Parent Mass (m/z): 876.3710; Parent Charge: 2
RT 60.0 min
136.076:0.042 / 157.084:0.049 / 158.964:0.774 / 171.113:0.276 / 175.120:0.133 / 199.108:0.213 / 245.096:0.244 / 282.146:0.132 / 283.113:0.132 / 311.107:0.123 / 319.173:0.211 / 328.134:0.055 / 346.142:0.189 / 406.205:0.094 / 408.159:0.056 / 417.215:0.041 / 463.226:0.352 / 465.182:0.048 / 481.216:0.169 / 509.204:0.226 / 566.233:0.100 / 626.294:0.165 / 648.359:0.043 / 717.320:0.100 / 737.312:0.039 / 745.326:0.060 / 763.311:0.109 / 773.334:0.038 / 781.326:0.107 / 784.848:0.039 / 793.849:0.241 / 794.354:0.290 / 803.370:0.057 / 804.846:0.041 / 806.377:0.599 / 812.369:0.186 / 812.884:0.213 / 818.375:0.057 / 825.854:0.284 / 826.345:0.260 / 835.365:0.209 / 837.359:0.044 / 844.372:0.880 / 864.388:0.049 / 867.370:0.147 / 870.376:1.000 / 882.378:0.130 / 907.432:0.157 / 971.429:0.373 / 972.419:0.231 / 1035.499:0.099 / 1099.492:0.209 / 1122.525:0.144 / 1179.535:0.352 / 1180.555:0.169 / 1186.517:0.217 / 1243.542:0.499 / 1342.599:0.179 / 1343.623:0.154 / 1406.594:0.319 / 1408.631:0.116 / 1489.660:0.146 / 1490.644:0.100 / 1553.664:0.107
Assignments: 175.12 is y1, 319.17 is y3, 406.21 is y4, 463.23 is y5, 626.29 is y6, 773.33 is y7, 870.38 is y8, 971.43 is y9, 1099.49 is y10, 1186.52 is y11, 1243.54 is y12, 1406.59 is y13, 1553.66 is y14, 825.85 is y15++, 199.11 is b2, 346.14 is b3, 509.20 is b4, 566.23 is b5, 781.33 is b7, 882.38 is b8, 806.38 is y8-CH4SO, 907.43 is y9-CH4SO, 1122.53 is y11-CH4SO, 1179.54 is y12-CH4SO, 1342.60 is y13-CH4SO, 793.85 is y15-CH4SO++, 282.15 is b3-CH4SO, 328.13 is b3-H2O, 717.32 is b7-CH4SO, 763.31 is b7-H2O, 818.38 is b8-CH4SO, 171.11 is a2, 481.22 is a4, 844.37 is precursor-CH4SO++, 867.37 is precursor-H2O++, 245.10 is int. PM[+15.9949], 283.11 is int. M[+15.9949]Y-CO, 311.11 is int. M[+15.9949]Y, 408.16 is int. PM[+15.9949]Y, 465.18 is int. PM[+15.9949]YG, 136.08 is imm Y, 794.35 is y15-CH4SO++ 13C
Hits: {"TPM[+15.9949]YGSQTPM[+15.9949]YGSGSR": "very high, 99%"}
Mods: oxidation on M3 and oxidation on M10; Calculated monoisotopic mass: 1750.7291 Da; Backbone bonds with an ion: 14 of 15; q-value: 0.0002; Protein match: Transcription elongation factor SPT5 (SUPT5H, O00267); Protein positions: 768-783; Protein's organism: Homo sapiens

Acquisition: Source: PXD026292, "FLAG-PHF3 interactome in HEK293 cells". This sample is of Homo sapiens origin. Peptides were produced with trypsin as the protease. Measured on Q Exactive (HCD).